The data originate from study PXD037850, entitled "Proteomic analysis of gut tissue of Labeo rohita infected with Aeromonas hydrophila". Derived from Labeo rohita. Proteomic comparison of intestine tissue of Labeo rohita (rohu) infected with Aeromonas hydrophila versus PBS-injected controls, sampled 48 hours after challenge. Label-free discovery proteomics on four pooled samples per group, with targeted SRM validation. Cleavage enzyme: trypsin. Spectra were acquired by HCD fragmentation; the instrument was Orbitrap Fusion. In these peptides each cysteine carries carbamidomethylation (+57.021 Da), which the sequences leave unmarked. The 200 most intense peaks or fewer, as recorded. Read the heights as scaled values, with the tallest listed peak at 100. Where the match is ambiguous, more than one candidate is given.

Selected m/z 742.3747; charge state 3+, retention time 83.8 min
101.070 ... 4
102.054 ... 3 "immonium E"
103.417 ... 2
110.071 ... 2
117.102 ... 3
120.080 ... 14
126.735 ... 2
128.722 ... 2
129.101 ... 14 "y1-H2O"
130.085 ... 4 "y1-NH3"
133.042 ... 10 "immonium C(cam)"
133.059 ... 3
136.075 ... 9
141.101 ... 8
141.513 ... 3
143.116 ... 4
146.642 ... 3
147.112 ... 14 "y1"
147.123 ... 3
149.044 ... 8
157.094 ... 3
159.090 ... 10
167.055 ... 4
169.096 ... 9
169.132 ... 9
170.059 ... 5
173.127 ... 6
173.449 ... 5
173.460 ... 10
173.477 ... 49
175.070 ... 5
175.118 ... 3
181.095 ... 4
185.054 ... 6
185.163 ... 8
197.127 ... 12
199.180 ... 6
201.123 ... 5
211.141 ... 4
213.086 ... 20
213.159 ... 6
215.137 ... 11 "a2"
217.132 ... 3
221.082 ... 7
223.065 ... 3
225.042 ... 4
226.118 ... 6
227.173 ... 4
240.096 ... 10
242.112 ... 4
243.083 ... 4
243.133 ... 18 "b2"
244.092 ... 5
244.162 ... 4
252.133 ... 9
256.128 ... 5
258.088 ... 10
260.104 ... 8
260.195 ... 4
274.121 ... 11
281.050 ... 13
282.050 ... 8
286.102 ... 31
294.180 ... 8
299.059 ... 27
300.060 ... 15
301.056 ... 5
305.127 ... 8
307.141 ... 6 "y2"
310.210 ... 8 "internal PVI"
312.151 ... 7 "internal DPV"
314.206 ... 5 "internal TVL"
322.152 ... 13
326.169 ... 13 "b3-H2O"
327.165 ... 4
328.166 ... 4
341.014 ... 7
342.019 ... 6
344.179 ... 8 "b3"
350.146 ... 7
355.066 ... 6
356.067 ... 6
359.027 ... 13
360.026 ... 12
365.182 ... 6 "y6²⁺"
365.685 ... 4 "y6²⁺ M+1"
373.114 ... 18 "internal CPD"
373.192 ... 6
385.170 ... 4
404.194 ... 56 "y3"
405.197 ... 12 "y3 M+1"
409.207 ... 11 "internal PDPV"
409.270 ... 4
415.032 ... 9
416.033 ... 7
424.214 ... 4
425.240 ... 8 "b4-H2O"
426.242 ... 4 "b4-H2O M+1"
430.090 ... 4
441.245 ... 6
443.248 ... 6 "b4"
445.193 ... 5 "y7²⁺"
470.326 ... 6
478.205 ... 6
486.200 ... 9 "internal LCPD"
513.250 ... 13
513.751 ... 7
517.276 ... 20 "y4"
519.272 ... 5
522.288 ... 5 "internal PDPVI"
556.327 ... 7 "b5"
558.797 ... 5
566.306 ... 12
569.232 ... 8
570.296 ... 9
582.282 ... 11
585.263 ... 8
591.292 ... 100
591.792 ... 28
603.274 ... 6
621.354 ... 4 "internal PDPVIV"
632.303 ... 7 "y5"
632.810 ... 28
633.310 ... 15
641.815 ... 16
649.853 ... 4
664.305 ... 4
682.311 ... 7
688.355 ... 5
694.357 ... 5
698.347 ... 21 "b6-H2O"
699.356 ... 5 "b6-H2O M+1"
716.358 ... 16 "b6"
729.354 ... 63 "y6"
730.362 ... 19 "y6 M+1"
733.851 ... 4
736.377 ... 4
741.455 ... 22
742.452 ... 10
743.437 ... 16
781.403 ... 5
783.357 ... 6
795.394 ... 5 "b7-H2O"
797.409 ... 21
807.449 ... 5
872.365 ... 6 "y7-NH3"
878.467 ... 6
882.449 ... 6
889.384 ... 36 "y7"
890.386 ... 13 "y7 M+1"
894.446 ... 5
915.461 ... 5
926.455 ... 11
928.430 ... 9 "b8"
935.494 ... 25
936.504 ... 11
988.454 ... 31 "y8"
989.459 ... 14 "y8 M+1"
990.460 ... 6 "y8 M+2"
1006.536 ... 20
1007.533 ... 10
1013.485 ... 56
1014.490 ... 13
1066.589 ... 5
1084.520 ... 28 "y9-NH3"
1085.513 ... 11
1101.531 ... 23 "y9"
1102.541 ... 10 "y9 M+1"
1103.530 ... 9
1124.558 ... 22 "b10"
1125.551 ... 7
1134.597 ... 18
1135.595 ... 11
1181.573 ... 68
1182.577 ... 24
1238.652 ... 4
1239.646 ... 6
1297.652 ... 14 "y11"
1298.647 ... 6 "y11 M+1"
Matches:
1. IETVLCPDPVIVCPDLPCK (prob. 0.99)
Elemental formula: C97H161N23O30S3
Monoisotopic mass: 2224.0942 Da
Matched intensity: 33%
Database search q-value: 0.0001
Protein match: Phosphorylase b kinase regulatory subunit (ROHU_015029, A0A498NR97)
Position in protein: 776-794
Taxon: Labeo rohita
Neutral mass: 2224.102 Da
Probable second peptide in the scan: DSTPASEVQEFFK [z=2] - y2 = 294.180 | y3 = 441.245 | y6 = 797.409 | y7 = 926.455 | y8 = 1013.485 | y10 = 1181.573